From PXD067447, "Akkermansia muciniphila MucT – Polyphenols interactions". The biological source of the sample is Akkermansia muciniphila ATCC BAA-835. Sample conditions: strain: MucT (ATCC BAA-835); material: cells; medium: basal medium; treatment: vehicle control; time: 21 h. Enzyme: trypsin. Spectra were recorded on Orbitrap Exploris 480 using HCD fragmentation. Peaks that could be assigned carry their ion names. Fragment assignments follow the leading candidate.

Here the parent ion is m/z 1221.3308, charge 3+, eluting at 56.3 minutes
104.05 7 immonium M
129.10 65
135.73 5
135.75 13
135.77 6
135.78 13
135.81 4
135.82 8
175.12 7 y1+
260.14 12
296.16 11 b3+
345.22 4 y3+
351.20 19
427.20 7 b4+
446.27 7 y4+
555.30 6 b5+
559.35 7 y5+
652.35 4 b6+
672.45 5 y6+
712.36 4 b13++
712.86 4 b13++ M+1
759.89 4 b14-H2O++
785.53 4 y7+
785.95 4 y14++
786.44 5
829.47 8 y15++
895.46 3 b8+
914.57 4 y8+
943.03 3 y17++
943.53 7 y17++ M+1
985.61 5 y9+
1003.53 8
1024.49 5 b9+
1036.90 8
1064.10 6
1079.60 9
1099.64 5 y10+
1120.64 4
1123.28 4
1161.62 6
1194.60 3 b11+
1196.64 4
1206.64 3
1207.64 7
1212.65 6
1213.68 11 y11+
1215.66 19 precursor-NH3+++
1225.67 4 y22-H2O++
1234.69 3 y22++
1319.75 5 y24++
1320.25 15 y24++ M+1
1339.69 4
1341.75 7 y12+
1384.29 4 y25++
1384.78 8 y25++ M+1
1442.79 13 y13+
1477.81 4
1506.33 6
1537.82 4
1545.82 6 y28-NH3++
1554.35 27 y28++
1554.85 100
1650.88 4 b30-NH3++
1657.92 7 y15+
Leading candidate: (pyro)-QLAMKPGWEGLQTLLQNISKTQNNAELLLTGLR [high, 99%]
Mods: cyclisation to pyroglutamate on the N-terminus; Calculated mass: 3660.9662 Da; Precursor mass error: +1.2 ppm; Explained intensity: 44%; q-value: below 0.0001; Source protein: Transcription termination factor Rho (rho, B2UR37); Precursor neutral mass: 3660.971 Da; Residues the ladder does not order: Q1-A3, G7-W8, G10-L11, Q12-T13, L14-Q16, N17-I18, G31-L32